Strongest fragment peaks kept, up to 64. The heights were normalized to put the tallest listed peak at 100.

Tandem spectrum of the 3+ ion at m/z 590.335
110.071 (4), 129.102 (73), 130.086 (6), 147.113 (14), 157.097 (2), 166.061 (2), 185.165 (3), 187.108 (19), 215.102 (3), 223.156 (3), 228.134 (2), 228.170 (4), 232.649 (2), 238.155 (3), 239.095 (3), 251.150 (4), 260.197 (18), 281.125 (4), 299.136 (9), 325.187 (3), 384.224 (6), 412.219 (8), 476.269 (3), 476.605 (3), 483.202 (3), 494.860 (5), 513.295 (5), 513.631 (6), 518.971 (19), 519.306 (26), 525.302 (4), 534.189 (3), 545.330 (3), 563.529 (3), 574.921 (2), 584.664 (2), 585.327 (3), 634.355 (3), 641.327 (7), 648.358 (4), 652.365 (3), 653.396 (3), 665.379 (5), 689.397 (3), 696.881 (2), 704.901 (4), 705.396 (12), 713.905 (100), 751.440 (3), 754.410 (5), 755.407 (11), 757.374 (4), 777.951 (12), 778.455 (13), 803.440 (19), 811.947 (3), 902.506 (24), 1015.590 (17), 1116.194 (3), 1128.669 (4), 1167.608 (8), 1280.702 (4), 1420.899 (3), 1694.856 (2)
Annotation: 147.113 [y1+]; 260.197 [y2+]; 689.397 [y6+]; 803.440 [y7+]; 902.506 [y8+]; 1015.590 [y9+]; 1128.669 [y10+]; 665.379 [y12++]; 713.905 [y13++]; 476.269 [y13+++]; 777.951 [y14++]; 518.971 [y14+++]; 215.102 [b2+]; 641.327 [b6+]; 754.410 [b7+]; 755.407 [b14++]; 811.947 [b15++]; 129.102 [y1-H2O+]; 130.086 [y1-NH3+]; 704.901 [y13-H2O++]; 705.396 [y13-NH3++]; 325.187 [b3-H2O+]; 187.108 [a2+]; 584.664 [prec-NH3+++]; 228.134 [int(NI)]; 228.170 [int(VK)]; 281.125 [int(PSN-H2O)]; 299.136 [int(PSN)]; 412.219 [int(PSNI)]; 525.302 [int(PSNIL)]; 476.605 [y13+++ 13C]; 519.306 [y14+++ 13C]; 778.455 [y14++ 13C]
Leading candidate: DVKPSNILVNSRGEIK
ID confidence: 0.99
Modifications: none
Molecular formula: C76H133N23O25
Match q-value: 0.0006

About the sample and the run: Species sampled: Homo sapiens. Sample conditions: run type: fraction series; material: purified dynactin complex from brain; treatment: BS3 crosslinking; dose: 1.5 mM BS3; time: 2 hours crosslinking at 4 °C; extract: strong cation exchange crosslink enrichment; fraction: SCX fractions 20-21. The proteins were cleaved with trypsin. Acquisition instrument: Orbitrap Fusion Lumos.